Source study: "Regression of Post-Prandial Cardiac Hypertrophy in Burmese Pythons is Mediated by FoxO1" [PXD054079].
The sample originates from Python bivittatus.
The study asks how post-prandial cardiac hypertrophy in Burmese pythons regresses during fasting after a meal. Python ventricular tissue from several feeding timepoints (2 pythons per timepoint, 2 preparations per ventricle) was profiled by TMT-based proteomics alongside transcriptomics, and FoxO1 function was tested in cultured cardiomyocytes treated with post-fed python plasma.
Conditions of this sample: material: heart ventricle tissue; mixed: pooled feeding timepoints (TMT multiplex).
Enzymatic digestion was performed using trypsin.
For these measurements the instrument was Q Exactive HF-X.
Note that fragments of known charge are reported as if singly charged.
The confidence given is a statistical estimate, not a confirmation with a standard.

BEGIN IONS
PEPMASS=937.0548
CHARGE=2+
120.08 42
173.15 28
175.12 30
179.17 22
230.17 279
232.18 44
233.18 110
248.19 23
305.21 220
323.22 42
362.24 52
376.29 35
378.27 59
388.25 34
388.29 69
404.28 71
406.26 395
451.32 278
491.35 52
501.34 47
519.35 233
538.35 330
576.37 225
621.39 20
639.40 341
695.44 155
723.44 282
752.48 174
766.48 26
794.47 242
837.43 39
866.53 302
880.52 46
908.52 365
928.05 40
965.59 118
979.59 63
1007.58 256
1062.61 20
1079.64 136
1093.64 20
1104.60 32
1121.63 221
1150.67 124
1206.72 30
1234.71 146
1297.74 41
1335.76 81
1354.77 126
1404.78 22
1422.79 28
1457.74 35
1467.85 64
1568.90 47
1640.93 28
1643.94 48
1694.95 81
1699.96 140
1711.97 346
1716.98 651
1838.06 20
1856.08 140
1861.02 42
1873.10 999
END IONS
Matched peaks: 451.32 (y1), 538.35 (y2), 639.40 (y3), 752.48 (y4), 866.53 (y5), 965.59 (y6), 1079.64 (y7), 1150.67 (y8), 1297.74 (y9), 1354.77 (y10), 1467.85 (y11), 406.26 (b1), 519.35 (b2), 576.37 (b3), 723.44 (b4), 794.47 (b5), 908.52 (b6), 1007.58 (b7), 1121.63 (b8), 1234.71 (b9), 1335.76 (b10), 1422.79 (b11), 621.39 (y3-H2O), 1062.61 (y7-NH3), 501.34 (b2-H2O), 1104.60 (b8-NH3), 1404.78 (b11-H2O), 378.27 (a1), 491.35 (a2), 695.44 (a4), 766.48 (a5), 880.52 (a6), 979.59 (a7), 1093.64 (a8), 1206.72 (a9), 928.05 (precursor-H2O^2), 1873.10 (precursor), 120.08 (immonium F), 305.21 (intact tag)
Putative IDs:
#1 (tmtpro)-TLGFANVNLTSK(tmtpro) [99%]
Formula: C72[13C]14H143N17[15N]4O24
Theoretical neutral mass: 1872.0966 Da
Explained intensity: 72%
Bonds covered: 11 of 11
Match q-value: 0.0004
Source protein: Acyl-coenzyme A thioesterase 13 (ACOT13, A0A9F2N9X8)
Organism: Python bivittatus
Observed mass: 1872.095 Da